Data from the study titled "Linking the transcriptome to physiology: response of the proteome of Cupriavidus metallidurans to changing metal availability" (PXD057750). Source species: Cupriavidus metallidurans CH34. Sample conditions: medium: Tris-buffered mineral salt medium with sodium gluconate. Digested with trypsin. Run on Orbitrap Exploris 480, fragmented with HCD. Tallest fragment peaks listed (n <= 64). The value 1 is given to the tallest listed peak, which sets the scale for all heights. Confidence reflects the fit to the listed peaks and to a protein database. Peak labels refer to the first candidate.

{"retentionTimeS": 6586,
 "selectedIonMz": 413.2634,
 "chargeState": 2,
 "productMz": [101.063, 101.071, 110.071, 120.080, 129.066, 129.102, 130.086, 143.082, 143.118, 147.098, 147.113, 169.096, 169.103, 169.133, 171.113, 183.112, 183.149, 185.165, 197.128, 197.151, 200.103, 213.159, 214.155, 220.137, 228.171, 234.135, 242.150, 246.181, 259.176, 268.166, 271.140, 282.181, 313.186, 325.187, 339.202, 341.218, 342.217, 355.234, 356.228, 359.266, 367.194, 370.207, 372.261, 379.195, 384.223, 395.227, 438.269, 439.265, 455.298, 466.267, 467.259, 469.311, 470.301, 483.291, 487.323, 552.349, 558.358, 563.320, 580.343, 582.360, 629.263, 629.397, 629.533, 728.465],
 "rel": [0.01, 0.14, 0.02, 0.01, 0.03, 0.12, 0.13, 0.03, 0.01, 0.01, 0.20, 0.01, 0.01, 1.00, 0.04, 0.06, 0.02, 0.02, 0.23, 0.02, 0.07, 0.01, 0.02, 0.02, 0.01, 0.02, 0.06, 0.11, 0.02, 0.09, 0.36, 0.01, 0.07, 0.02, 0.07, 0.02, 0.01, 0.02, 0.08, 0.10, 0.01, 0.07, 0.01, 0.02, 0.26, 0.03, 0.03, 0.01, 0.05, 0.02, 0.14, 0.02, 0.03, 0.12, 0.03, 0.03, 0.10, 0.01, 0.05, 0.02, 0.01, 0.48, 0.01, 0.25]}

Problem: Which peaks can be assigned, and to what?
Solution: 147.113 (y1 +K) | 246.181 (y2 +V) | 359.266 (y3 +L) | 271.140 (b3 +NGV) | 467.259 (b5 +PV) | 580.343 (b6 +L) | 129.102 (y1-H2O) | 130.086 (y1-NH3) | 228.171 (y2-H2O) | 563.320 (b6-NH3) | 439.265 (a5) | 552.349 (a6)

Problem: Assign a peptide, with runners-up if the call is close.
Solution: NGVPVLVK [0.85]

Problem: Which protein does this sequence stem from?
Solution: Heavy metal cation tricomponent efflux pump ZneA(CzcA-like) (zneA, Q1LCD8), residues 248 to 255.

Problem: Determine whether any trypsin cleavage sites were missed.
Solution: Zero.

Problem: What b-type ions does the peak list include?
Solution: b3, b5 and b6.

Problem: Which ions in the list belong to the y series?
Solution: y1, y2 and y3.